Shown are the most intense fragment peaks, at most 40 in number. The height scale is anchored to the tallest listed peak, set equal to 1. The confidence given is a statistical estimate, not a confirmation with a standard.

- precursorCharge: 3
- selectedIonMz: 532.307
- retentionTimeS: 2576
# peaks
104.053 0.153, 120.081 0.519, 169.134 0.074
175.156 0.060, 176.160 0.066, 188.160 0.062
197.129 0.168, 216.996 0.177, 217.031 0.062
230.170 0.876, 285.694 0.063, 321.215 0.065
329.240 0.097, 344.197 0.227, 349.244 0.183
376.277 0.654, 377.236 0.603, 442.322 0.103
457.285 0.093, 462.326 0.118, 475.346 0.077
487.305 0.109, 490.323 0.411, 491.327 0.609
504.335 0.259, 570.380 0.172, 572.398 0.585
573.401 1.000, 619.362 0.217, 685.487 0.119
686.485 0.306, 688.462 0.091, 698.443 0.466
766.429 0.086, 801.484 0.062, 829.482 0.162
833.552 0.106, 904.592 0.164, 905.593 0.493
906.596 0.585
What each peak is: y1 +K[+229.1629] (376.277); y2 +Q (504.335); y3 +D (619.362); y4 +F (766.429); b1 +[+229.1629]-V (329.240); b2 +I (442.322); b3 +Q (570.380); b5 +AG (698.443); b6 +M (829.482); y2-NH3 (487.305); a6 (801.484); M immonium (104.053); F immonium (120.081); intact tag (230.170)
ID: [+229.1629]-VIQAGMFDQK[+229.1629]
P(correct): 0.99
Modifications: a TMT 6/10/11-plex tag on the N-terminus and a TMT 6/10/11-plex tag on K10
Explained intensity: 37%
Backbone bonds with an ion: 8 of 9
Precursor neutral mass: 1593.899 Da
Residues whose order the peaks leave open: A4-G5

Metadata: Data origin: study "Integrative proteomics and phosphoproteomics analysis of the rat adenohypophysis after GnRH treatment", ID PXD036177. Sample organism: Rattus norvegicus. The sample: material: adenohypophysis; multiplexed conditions: negative control and GnRH (gonadorelin) treated. Proteins were cut into peptides with trypsin. Acquisition details: instrument Q Exactive HF, fragmentation HCD.